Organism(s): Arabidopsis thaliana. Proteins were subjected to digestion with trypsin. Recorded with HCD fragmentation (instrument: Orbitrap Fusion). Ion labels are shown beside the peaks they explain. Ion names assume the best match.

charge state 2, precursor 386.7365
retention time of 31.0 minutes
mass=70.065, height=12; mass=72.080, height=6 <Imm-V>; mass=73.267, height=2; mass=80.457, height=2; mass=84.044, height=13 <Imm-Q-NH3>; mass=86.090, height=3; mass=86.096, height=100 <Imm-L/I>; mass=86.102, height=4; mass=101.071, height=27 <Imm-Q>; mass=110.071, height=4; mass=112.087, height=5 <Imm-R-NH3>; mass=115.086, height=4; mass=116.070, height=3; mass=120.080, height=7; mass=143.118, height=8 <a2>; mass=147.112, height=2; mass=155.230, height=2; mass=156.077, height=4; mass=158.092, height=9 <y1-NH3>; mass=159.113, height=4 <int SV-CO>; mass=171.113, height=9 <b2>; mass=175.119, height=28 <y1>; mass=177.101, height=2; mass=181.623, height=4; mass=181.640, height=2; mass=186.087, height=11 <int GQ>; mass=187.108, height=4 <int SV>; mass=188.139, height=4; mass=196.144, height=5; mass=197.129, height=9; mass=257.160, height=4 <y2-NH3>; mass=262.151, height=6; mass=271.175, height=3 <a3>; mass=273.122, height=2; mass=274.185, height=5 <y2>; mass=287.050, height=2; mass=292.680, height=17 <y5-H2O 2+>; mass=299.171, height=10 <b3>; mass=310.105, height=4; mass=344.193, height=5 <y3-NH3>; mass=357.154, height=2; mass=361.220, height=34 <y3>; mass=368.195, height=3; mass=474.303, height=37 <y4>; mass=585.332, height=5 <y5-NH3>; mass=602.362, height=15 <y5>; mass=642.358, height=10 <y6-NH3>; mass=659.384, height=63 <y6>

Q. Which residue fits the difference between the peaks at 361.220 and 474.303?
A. Gap 113.083: leucine or isoleucine (L/I), residue mass 113.084.

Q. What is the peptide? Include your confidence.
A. LGQISVR (prob. 99%)

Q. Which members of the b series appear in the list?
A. b2 and b3.

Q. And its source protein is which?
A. (thale cress) hypothetical protein (AT9943_LOCUS14298, A0A7G2EWY5), residues 886 to 892; it is shared, with other genes numbering 6.

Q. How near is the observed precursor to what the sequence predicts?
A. Against the calculated m/z of 386.7374, the error is -2.4 ppm.

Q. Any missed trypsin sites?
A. Missed cleavages: none.